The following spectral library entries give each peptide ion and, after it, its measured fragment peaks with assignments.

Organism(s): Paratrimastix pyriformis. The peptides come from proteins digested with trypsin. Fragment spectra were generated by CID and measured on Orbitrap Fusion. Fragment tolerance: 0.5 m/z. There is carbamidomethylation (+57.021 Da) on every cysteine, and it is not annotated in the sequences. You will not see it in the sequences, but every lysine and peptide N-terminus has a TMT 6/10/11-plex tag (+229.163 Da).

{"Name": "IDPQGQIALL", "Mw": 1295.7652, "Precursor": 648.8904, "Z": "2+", "mz": [245.28,298.29,316.21,429.31,434.78,458.36,491.25,491.92,518.16,525.74,526.76,527.67,574.77,582.48,583.31,584.48,639.84,683.31,839.65,868.45,954.57,981.72,1052.79], "RelativeIntensity": [4,1,3,6,2,2,17,1,1,1,92,5,2,1,100,5,11,2,1,12,1,9,15], "ion": ["y2","y3-H2O","y3","y4","","b2","","","","","","","","","","","precursor-H2O^2+","","","b6","","b7","b8"]}
Assignment confidence: 0.99

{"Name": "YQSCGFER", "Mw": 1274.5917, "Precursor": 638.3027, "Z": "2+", "mz": [230.26,248.19,304.14,333.56,360.16,365.19,367.78,376.15,393.35,396.92,416.23,417.28,457.21,473.32,474.17,475.30,476.37,477.30,490.92,493.91,498.11,506.16,507.05,508.03,521.27,525.21,529.23,556.54,560.18,562.24,567.10,572.30,573.67,574.47,580.05,584.40,585.16,586.92,589.29,590.48,592.15,592.84,595.13,598.19,599.02,600.56,605.17,606.61,608.21,609.25,611.13,612.35,615.38,616.71,617.75,620.18,620.90,621.82,622.93,626.42,628.26,629.20,629.95,632.13,632.84,668.27,686.12,690.10,702.68,703.70,729.52,755.32,758.53,761.81,768.36,799.57,801.11,802.33,803.25,825.27,826.03,832.89,847.52,859.74,866.34,869.28,877.18,879.41,883.39,900.36,918.46,972.38,1046.64,1101.58,1102.44,1117.64,1118.59,1119.55,1120.56,1121.54], "RelativeIntensity": [12,3,3,4,4,6,4,5,9,3,7,3,5,7,8,8,3,8,3,3,5,4,7,8,12,4,3,4,5,6,3,3,9,3,15,8,4,3,24,7,4,13,4,4,4,7,3,85,13,5,18,4,5,100,18,15,8,14,16,14,5,46,10,9,5,6,7,4,4,4,4,10,5,3,11,4,7,6,4,16,4,13,5,8,4,4,4,3,18,4,4,17,13,42,3,19,19,28,29,13], "ion": ["","","y2","","","a1","","","b1","","","","","","","","","","","","","","","y4","b2","","","","","","","","","","","","","","","","","","","","","","","","b3","b3 isotope","","","","","","","","","","","","precursor-H2O^2+","","","","y5","","","","","","y6","","","b4","","","","","b5","","","","","y7-NH3","","","","y7","","","b6","","b7","b7 isotope","","","","",""]}
Assignment confidence: 0.99